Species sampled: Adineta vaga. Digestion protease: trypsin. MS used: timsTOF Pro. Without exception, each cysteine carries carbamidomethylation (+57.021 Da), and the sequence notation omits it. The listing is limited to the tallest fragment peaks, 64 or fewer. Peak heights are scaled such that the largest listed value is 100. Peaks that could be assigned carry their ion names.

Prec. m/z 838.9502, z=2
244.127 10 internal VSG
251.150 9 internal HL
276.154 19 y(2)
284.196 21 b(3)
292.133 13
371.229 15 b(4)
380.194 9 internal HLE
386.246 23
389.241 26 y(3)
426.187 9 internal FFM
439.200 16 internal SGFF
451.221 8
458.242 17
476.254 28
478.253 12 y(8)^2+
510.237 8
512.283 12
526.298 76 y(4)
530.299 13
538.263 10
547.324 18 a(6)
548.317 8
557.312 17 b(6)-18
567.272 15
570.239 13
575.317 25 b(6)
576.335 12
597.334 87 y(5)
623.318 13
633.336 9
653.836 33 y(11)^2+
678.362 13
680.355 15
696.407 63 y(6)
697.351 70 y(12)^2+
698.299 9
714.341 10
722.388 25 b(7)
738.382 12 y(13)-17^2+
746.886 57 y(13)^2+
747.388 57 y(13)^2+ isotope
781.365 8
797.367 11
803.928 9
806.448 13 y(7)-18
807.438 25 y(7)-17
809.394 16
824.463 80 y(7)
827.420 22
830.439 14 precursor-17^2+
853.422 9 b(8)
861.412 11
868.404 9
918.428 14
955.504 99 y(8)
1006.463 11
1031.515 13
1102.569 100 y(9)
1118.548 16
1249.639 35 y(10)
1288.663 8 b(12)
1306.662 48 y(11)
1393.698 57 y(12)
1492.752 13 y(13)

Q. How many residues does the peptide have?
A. Length: 15 residues.

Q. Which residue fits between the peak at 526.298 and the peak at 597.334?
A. The gap is 71.036, which matches alanine (A), residue mass 71.037.

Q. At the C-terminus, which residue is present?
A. The residue is lysine (K).

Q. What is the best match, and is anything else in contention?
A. ALVSGFFMQVAHLEK
Est. probability: 99%

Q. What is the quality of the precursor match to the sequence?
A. The computed m/z is 838.9451; the error is therefore +6.1 ppm.

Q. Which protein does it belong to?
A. RNA helicase (BJG266_LOCUS25831, A0A814V8X9, Adineta steineri), residues 650 to 664; number of other genes with the same peptide: 3.